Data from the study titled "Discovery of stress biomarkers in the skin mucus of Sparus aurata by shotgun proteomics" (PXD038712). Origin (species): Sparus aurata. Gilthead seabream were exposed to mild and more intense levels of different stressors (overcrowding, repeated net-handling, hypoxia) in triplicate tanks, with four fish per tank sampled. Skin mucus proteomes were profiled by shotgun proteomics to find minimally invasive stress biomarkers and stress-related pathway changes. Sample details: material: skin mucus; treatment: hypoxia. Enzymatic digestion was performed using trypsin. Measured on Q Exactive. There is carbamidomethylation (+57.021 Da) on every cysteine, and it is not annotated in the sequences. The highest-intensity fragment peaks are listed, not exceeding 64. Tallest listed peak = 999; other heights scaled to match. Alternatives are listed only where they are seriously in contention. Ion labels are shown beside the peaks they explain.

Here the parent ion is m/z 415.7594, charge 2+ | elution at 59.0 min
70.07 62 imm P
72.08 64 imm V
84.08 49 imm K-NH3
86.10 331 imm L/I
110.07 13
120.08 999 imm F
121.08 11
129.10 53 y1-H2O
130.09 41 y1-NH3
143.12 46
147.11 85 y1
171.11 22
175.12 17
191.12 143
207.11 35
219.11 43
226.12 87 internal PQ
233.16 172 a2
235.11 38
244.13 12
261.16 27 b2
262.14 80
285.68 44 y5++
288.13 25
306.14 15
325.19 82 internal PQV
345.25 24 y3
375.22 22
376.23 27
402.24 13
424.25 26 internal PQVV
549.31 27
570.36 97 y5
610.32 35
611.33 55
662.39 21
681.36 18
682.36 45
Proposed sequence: LFPQVVK
Probability: 0.80
Runners-up: anything else (confidence 0.20)
Precursor neutral mass: 829.504 Da